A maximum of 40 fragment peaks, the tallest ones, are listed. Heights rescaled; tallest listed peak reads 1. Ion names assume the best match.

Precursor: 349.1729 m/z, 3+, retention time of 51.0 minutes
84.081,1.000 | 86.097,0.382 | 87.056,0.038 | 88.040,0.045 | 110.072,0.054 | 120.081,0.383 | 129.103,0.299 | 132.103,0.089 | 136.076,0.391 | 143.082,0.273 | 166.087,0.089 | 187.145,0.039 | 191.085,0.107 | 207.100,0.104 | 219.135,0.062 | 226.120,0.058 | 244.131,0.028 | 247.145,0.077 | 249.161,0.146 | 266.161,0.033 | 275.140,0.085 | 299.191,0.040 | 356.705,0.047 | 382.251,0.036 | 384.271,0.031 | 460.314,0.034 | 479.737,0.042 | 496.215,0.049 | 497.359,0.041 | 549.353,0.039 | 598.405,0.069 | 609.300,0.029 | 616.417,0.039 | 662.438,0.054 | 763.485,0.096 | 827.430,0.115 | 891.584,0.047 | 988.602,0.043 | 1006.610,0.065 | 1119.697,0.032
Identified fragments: 84.081: immonium K-NH3, 86.097: immonium L/I, 827.430: y7, 191.085: a2, 132.103: y1, 219.135: y2, 110.072: immonium H, 496.215: int(DDHK), 356.705: y6++, 88.040: immonium D, 479.737: y8++, 299.191: y5++, 460.314: y4
Best match: SMDDHKLSL (secure)
Chemical formula: C43H72N12O16S
Calculated mass: 1044.4910 Da
Precursor mass error: +5.6 ppm
Matched intensity: 44%
Protein match: Sodium/potassium-transporting ATPase subunit alpha-1 (ATP1A1, P05023)
Species: Homo sapiens
Observed mass: 1044.497 Da
Stretches of unproven order: K6-L7

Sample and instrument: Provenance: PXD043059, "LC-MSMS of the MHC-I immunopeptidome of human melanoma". The origin of the sample is Homo sapiens. Sample details: extract: MHC class I immunoprecipitated peptides. Measurement was carried out with no protease digestion. Instrument | orbitrap.